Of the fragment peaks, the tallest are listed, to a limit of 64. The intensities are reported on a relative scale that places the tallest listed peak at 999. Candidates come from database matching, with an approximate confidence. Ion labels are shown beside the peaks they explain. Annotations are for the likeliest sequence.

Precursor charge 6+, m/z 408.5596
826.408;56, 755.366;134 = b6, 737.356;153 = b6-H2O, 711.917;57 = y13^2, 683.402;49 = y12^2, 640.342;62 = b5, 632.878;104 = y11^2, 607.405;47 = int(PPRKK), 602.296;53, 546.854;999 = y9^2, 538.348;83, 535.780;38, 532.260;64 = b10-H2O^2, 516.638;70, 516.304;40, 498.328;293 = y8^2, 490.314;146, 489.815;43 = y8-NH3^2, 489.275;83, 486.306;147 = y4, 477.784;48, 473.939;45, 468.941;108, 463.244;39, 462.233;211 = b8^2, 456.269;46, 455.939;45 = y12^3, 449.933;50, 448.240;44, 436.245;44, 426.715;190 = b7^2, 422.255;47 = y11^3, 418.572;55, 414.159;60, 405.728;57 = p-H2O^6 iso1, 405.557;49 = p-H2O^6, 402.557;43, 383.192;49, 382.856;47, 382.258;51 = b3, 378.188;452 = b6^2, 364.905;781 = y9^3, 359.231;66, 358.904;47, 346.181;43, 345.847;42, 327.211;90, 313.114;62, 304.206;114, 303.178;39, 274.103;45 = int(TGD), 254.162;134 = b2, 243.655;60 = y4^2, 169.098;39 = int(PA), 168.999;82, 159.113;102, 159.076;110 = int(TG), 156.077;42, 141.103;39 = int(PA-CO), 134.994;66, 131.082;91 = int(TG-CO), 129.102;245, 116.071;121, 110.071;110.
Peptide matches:
1. RPKEEDPATGTGDPPRKKPTRL, very high
Modifications: none | Error: +2.1 ppm | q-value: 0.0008 | Protein's organism: Homo sapiens | Residues the ladder does not order: R1-P2, G12-D13, P15-K18, P19-L22

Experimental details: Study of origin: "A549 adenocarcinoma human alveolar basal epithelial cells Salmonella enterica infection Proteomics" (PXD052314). Species in the dataset: Escherichia coli and Homo sapiens. Recorded for this sample: strain: A549; material: cells. Was there a digestion step? No, the peptides were measured without protease treatment. These are HCD spectra acquired on Orbitrap Exploris 480.